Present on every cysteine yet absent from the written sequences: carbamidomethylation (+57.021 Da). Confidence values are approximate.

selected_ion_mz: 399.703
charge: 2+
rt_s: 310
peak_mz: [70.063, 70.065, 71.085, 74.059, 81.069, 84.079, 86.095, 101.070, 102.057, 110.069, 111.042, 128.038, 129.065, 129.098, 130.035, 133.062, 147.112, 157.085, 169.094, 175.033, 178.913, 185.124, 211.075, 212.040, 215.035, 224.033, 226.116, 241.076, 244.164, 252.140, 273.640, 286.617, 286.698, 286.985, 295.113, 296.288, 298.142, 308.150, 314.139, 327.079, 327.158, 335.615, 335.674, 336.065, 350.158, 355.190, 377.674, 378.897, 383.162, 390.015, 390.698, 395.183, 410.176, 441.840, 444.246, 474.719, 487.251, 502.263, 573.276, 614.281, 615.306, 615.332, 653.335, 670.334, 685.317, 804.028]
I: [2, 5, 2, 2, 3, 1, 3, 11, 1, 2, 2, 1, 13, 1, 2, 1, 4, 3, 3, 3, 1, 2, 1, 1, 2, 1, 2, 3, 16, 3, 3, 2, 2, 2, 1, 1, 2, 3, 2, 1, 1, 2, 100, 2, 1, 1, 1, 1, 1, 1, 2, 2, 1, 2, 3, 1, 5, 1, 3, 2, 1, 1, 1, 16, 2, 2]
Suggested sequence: QPEEAPK
How sure: good
PTMs: none
Theoretical neutral mass: 797.3919 Da
Cleavages seen: 5 of 6
From protein: Alpha-mannosidase (L484_026663, W9SCX2)
Residues: 553-559
Residues the ladder does not order: E4-A5
Explained peaks: 70.065 (P immonium), 101.070 (a1+), 147.112 (y1+), 226.116 (b2+), 244.164 (y2+), 327.158 (y6-NH3++), 335.674 (y6++), 390.698 (p-H2O++), 444.246 (y4+), 573.276 (y5+), 670.334 (y6+)

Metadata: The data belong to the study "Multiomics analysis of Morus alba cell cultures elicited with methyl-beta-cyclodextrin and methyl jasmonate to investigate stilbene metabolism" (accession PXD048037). The sample was taken from Morus alba. Recorded for this sample: material: suspension culture cells; extract: total protein, phenol extraction, tryptic digest. The peptides come from proteins digested with trypsin. Setup: 6550 iFunnel Q-TOF LC/MS, CID.